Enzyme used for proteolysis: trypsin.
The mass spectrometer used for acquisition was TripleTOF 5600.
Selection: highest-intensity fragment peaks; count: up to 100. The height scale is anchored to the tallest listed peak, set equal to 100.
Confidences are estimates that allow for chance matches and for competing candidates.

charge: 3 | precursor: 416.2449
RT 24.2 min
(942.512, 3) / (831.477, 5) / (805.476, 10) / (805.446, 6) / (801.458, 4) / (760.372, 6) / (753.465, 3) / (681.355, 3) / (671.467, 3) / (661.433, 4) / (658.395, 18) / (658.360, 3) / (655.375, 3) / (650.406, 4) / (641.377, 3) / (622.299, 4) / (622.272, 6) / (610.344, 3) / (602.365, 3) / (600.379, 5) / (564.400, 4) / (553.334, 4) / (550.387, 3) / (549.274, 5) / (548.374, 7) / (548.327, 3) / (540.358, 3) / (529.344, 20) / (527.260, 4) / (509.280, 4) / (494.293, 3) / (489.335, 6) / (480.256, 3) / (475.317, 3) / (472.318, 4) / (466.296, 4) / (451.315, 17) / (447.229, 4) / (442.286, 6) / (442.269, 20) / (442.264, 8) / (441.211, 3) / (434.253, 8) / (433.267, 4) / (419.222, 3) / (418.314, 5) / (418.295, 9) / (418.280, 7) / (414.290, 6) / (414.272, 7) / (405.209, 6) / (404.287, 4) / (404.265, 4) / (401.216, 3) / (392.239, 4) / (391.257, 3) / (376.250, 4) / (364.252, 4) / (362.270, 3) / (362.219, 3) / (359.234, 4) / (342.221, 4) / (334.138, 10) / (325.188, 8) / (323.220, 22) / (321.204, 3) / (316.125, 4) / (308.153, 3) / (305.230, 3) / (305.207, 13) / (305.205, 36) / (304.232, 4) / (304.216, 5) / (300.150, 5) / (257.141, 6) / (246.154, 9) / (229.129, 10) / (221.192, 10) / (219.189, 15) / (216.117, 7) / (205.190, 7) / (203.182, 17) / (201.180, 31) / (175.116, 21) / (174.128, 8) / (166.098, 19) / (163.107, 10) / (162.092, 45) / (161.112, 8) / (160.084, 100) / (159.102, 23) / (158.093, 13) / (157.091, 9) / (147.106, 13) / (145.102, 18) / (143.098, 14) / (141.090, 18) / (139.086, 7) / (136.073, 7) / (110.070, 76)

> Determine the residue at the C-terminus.
Arginine [R].

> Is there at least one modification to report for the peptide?
The answer is yes: an iTRAQ 8-plex tag on the N-terminus.

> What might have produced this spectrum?
(+304.21)-HFEGLIAR
Assignment confidence: confident
Next best: none in contention

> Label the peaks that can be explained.
  175.12 y1
  246.15 y2
  359.23 y3
  472.32 y4
  529.34 y5
  658.40 y6
  805.45 y7
  442.27 b1
  158.09 y1-NH3
  229.13 y2-NH3
  414.27 a1
  300.15 internal-EGL
  316.13 internal-FEG-H2O
  334.14 internal-FEG
  110.07 H immonium
  305.21 whole tag

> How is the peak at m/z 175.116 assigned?
The ion observed at m/z 175.116 is y1. It represents the last residue (R), charge 1+.

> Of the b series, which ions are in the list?
b1.

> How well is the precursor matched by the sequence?
The m/z should be 416.2452 in theory, so the error is -0.6 ppm.